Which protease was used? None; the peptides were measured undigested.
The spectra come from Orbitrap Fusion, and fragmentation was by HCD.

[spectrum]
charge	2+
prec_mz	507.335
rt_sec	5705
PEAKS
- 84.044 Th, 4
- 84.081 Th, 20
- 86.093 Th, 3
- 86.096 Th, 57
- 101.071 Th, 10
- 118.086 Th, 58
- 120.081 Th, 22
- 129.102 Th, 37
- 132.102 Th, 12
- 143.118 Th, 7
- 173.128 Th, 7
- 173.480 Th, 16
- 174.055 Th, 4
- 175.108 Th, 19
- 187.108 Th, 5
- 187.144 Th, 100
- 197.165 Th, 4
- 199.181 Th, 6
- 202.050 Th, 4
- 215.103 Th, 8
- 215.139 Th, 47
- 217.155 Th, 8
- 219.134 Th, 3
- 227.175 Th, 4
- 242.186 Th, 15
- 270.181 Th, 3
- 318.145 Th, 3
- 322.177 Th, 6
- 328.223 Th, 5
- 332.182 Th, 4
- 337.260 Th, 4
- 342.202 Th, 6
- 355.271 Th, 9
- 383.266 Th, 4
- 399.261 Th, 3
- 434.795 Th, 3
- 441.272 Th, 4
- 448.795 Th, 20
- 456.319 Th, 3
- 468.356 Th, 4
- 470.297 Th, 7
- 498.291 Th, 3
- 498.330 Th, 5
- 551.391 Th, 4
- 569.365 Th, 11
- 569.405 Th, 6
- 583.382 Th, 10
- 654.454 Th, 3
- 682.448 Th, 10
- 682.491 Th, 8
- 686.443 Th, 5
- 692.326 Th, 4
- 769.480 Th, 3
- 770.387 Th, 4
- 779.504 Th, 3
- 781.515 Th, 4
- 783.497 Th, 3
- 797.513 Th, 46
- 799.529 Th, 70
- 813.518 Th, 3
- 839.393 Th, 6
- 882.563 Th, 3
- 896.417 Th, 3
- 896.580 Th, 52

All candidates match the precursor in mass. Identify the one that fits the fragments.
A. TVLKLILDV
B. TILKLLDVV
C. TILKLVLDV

B, namely TILKLLDVV.

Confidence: 99%
Labelled peaks:
* 118.086 = y1
* 217.155 = y2
* 332.182 = y3
* 686.443 = y6
* 799.529 = y7
* 215.139 = b2
* 328.223 = b3
* 456.319 = b4
* 569.405 = b5
* 682.491 = b6
* 797.513 = b7
* 399.261 = b7++
* 896.580 = b8
* 448.795 = b8++
* 781.515 = y7-H2O
* 551.391 = b5-H2O
* 779.504 = b7-H2O
* 187.144 = a2
* 498.330 = parent-H2O++
* 187.108 = internal DV-CO
* 199.181 = internal IL-CO
* 215.103 = internal DV
* 227.175 = internal IL
* 242.186 = internal LK
* 342.202 = internal LLD
* 355.271 = internal ILK
* 441.272 = internal LLDV
* 468.356 = internal ILKL
* 470.297 = internal KLLD
* 84.081 = Imm-K-NH3
* 86.096 = Imm-L/I